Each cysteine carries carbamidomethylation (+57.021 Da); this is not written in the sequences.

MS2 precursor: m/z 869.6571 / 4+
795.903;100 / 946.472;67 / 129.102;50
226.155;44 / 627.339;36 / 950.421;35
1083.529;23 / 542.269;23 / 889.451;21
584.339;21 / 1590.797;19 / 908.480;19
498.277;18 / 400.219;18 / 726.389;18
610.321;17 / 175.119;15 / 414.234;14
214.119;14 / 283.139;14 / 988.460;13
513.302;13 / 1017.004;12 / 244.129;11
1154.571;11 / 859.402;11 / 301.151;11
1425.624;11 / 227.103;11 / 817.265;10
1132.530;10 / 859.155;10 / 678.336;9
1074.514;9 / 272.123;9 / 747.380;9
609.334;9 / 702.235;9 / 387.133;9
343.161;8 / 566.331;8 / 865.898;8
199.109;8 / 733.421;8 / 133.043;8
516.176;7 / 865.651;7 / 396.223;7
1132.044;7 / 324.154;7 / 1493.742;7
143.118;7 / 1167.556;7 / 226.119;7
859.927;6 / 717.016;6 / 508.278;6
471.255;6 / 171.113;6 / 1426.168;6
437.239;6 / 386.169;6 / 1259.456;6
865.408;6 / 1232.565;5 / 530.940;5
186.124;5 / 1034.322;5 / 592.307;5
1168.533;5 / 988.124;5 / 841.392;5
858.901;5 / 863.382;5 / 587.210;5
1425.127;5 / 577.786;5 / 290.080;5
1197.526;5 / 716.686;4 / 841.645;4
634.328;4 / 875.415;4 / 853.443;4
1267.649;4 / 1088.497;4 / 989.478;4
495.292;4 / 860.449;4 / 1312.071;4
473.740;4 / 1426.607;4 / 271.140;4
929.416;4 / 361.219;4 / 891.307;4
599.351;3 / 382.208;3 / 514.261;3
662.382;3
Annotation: y1 +R (175.119); y3 +SV (361.219); y4 +H (498.277); y6 +VE (726.389); y7 +Y (889.451); y8 +G (946.472); y8++ (473.740); y9 +H (1083.529); y9++ (542.269); y10 +A (1154.571); y10++ (577.786); y11 +I (1267.649); y11++ (634.328); y13 +PE (1493.742); y13++ (747.380); y14 +P (1590.797); y14++ (795.903); y14+++ (530.940); y16++ +PK (908.480); y18++ +GC (1017.004); y18+++ (678.336); y19++ +D (1074.514); y19+++ (716.686); y20++ +D (1132.044); y21++ +A (1167.556); y23++ +CE (1312.071); y26+++ +LPE (988.124); b2 +(+43.01)-AV (214.119); b3 +G (271.140); b4 +D (386.169); b5 +K (514.261); b6 +L (627.339); b8 +PE (853.443); b26++ (1425.127); b26+++ (950.421); b6-H2O (609.334); b6-NH3 (610.321); a2 (186.124); a6 (599.351); prec-NH3++++ (865.408); int PE-CO (199.109); int PK (226.155); int PE (227.103); int DK (244.129); int VGD (272.123); int EC (290.080); int GDK (301.151); int PPE (324.154); int PEC (387.133); int VGDK (400.219); int GDKL (414.234); int PPEI (437.239); int PPEIA (508.278); int PECE (516.176); int PECEA (587.210); int PKPPEI (662.382); int PECEAD (702.235); immonium C(cam) (133.043); y19+++ M+1 (717.016); prec-NH3++++ M+1 (865.651); prec-NH3++++ M+2 (865.898); y26+++ M+1 (988.460); b26++ M+1 (1425.624)
Interpretation: (+43.01)-AVGDKLPECEADDGCPKPPEIAHGYVEHSVR
Assignment confidence: 80%

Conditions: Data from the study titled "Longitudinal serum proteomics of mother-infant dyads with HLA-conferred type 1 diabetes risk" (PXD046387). The sample is from Homo sapiens. Protein cleavage by trypsin. Peptides were fragmented with HCD and the spectra were recorded on Q Exactive HF.